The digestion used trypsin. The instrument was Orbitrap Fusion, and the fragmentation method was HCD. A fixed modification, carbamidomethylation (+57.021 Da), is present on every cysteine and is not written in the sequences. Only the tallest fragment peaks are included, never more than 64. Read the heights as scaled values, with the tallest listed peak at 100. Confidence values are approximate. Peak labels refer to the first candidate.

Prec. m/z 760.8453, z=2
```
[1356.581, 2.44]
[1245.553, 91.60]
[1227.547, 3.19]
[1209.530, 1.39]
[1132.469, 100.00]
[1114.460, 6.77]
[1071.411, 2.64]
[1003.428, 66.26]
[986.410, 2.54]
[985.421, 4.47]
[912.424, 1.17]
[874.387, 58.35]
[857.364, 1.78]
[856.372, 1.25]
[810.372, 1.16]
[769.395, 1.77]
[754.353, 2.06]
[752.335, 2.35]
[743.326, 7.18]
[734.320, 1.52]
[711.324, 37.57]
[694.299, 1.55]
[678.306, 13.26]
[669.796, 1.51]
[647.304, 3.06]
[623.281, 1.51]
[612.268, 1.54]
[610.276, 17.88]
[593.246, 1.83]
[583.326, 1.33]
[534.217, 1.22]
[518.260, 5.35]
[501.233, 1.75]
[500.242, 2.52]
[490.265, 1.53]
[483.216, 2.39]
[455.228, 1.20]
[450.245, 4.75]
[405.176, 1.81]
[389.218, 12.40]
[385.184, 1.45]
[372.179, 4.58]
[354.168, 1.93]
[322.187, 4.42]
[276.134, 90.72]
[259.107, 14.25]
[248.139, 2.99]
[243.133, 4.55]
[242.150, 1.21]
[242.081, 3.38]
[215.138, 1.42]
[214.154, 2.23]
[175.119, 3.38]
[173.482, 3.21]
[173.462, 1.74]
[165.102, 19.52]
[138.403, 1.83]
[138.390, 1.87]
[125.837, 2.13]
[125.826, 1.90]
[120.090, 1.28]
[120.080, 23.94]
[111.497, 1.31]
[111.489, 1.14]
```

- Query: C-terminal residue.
  Arginine (R).

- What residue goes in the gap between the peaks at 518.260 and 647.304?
  The observed gap, 129.044, agrees with the residue mass of glutamate (E), 129.043.

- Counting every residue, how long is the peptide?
  11 residues.

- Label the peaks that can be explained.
  y8	1132.47
y9	1245.55
b2	276.13
y7	1003.43
y6	874.39
y5	711.32
F immonium	120.08
y4	610.28
b2-NH3	259.11
y10-H2O++	678.31
b3	389.22
y8-H2O	1114.46
b4	518.26
y3	450.25
internal IEE	372.18
internal IE	243.13
y7-H2O	985.42
y2	322.19
y1	175.12
y9-H2O	1227.55
b5	647.30
a2	248.14
y7-NH3	986.41
y10-NH3	1356.58
precursor-NH3++	752.34
internal QI-CO	214.15
internal IEE-H2O	354.17
y4-NH3	593.25
y6-NH3	857.36
b4-NH3	501.23
y5-NH3	694.30
a4	490.27
y9++	623.28
internal IE-CO	215.14
y6-H2O	856.37
internal QI	242.15
b6	810.37

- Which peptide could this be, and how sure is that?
  1. FQIEEYTCQFR - 99%